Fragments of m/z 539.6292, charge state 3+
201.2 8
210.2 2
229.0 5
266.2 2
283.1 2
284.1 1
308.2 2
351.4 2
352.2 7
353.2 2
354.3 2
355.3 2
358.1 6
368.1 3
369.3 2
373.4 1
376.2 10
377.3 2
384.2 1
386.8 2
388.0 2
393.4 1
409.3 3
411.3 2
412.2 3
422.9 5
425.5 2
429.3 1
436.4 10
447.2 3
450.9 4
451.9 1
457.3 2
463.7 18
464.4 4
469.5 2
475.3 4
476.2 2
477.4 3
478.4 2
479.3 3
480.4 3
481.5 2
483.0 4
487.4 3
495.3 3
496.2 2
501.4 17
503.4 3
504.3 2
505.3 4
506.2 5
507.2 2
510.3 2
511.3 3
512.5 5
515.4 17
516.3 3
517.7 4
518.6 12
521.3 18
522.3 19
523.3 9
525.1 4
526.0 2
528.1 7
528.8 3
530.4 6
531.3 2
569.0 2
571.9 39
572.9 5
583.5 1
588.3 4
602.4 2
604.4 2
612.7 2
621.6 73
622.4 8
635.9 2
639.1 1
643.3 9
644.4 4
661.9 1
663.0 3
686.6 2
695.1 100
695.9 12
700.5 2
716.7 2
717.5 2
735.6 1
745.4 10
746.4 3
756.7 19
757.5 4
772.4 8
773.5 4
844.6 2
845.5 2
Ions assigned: 201.2 a2, 376.2 b3, 377.3 b3 iso1, 463.7 y12³⁺, 475.3 b4, 476.2 b4 iso1, 501.4 y13³⁺, 515.4 y9²⁺, 571.9 y10²⁺, 588.3 b5, 621.6 y11²⁺, 695.1 y12²⁺, 717.5 b6, 772.4 y7, 773.5 y7 iso1
Candidates, best first: {"DLM(ox)VLEQGIIEGRK": "99%"}
Modified residues: oxidation on M3
Formula: C69H121N19O23S
Theoretical neutral mass: 1615.8603 Da
Backbone bonds with an ion: 7 of 13
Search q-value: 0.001
Order taken from the database: G8-K14

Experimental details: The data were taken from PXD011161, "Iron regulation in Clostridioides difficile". Source organism: Clostridioides difficile 050-P50-2011. Sample details: material: cells (cytoplasmic proteome); genotype: wild type; treatment: high iron; dose: 15 µM iron; time: exponential growth phase; medium: Clostridium difficile minimal medium (CDMM). The peptides come from proteins digested with trypsin. These are CID spectra acquired on LTQ Orbitrap Elite. MS2 resolution: low (0.5 m/z tolerance).